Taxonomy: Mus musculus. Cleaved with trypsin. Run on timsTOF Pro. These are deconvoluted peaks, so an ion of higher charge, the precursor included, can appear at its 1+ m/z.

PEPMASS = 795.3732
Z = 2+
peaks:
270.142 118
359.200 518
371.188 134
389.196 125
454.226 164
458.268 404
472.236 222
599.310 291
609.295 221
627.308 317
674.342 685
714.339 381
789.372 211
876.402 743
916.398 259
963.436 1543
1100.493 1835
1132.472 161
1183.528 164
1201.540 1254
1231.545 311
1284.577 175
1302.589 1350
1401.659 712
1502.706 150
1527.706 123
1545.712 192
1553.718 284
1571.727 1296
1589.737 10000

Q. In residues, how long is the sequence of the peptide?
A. Residues: 15.

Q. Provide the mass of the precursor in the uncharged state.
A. Result 1588.732 Da; calc: (m/z − 1.00728) × 2.

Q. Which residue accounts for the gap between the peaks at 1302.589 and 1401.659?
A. Between the peaks lies a gap of 99.070, matching valine (V), for which the residue mass is 99.068.

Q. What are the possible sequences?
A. {"STVTTHSSDSEVPSR": "confident"}

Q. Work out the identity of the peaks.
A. 1589.737 is prec+, 1100.493 is y10+, 963.436 is y9+, 1302.589 is y12+, 1201.540 is y11+, 876.402 is y8+, 1401.659 is y13+, 674.342 is y6+, 359.200 is y3+, 458.268 is y4+, 714.339 is b7+, 627.308 is b6+, 1231.545 is b12+, 599.310 is a6+, 916.398 is b9+, 472.236 is b5-H2O+, 609.295 is b6-H2O+, 789.372 is y7+, 1284.577 is y12-H2O+, 1183.528 is y11-H2O+, 1132.472 is b11+, 1502.706 is y14+, 371.188 is b4-H2O+, 270.142 is b3-H2O+

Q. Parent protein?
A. Clusterin (Clu, Q06890), residues 386 to 400.

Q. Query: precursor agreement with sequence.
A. Error in ppm: -0.7 (calculated m/z 795.3737).

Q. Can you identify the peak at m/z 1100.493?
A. The peak at m/z 1100.493 is assigned to y10+, which represents the last 10 residues (HSSDSEVPSR), charge 1+.

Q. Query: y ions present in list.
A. y3, y4, y6, y7, y8, y9, y10, y11, y12, y13 and y14.